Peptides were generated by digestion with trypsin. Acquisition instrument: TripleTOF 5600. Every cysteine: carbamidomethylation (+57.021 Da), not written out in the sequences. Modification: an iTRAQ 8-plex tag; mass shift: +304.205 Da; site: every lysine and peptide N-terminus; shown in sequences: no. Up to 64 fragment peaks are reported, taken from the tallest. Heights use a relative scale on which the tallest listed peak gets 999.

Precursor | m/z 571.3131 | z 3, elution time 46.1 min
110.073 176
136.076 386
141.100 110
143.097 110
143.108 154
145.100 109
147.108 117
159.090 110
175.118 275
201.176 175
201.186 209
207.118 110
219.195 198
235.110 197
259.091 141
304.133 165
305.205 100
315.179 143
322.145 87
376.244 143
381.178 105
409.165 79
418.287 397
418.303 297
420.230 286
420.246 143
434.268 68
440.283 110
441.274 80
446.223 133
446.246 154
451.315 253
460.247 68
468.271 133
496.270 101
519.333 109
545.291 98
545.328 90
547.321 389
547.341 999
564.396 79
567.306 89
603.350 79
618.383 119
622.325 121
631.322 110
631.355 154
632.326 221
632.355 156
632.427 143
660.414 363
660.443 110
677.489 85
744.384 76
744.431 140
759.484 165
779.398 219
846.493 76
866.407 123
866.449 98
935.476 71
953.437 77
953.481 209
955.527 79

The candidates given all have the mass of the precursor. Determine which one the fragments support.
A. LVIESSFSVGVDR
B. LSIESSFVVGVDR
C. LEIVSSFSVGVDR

Result: C, LEIVSSFSVGVDR. Matched b and y ions stand at 10 for A, 4 for B and 12 for C.

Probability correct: 99%
Explained peaks:
175.12	y1 +R
446.25	y4 +GVD
545.29	y5 +V
632.33	y6 +S
779.40	y7 +F
866.45	y8 +S
953.48	y9 +S
418.30	b1 +L
547.34	b2 +E
660.41	b3 +I
759.48	b4 +V
846.49	b5 +S
935.48	y9-H2O
519.33	a2
632.43	a3
409.17	SSFS internal